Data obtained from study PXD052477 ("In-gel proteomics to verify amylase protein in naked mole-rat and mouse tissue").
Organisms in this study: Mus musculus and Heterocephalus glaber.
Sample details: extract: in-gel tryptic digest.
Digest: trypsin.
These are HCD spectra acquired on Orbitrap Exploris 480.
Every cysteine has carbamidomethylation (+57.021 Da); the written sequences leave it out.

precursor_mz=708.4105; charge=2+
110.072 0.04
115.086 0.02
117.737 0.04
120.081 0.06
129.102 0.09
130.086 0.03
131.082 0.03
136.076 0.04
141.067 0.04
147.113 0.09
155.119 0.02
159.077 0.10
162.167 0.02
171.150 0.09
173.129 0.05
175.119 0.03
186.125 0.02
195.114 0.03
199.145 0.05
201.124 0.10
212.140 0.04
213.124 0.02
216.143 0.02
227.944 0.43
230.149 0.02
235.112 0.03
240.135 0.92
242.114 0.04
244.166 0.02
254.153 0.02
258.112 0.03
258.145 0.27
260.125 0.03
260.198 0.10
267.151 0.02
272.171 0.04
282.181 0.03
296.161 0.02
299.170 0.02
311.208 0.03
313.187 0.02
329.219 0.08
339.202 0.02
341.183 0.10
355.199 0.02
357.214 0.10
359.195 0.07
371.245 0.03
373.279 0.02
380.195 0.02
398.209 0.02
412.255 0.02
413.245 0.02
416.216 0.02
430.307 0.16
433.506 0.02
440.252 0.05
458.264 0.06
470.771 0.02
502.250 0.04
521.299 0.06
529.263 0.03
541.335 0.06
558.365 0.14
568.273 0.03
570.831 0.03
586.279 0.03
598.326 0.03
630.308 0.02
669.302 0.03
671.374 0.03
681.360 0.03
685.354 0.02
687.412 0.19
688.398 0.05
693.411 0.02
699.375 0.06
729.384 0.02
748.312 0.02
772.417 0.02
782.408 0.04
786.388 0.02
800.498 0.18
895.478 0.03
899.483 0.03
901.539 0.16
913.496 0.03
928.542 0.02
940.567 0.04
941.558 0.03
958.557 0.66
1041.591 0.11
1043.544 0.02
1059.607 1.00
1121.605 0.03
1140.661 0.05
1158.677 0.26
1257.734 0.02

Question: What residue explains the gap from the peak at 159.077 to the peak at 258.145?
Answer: That is a gap of 99.068, so it matches valine (V) (residue mass 99.068).

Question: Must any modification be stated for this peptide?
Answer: Negative.

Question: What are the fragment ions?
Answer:
147.113 → y1
260.198 → y2
373.279 → y3
430.307 → y4
558.365 → y5
687.412 → y6
800.498 → y7
901.539 → y8
958.557 → y9
1059.607 → y10
1158.677 → y11
1257.734 → y12
159.077 → b2
258.145 → b3
357.214 → b4
458.264 → b5
1043.544 → b11
129.102 → y1-H2O
130.086 → y1-NH3
541.335 → y5-NH3
470.771 → y9-H2O^2
1041.591 → y10-H2O
521.299 → y10-H2O^2
1140.661 → y11-H2O
570.831 → y11-H2O^2
671.374 → y13-NH3^2
141.067 → b2-H2O
240.135 → b3-H2O
339.202 → b4-H2O
440.252 → b5-H2O
598.326 → b7-H2O
131.082 → a2
230.149 → a3
329.219 → a4
171.150 → int(VV-CO)
173.129 → int(TV-CO)
199.145 → int(VV)
201.124 → int(TV)
242.114 → int(TGT-H2O)
258.112 → int(EQ)
260.125 → int(TGT)
299.170 → int(QGI)
359.195 → int(VTGT)
412.255 → int(QGIL)

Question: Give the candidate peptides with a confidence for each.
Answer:
1. GTVVTGTLEQGILK 0.99

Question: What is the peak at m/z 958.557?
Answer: The ion at m/z 958.557 is y9, corresponding to the last 9 residues (GTLEQGILK), charge 1+.

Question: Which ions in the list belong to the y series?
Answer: y1, y2, y3, y4, y5, y6, y7, y8, y9, y10, y11 and y12.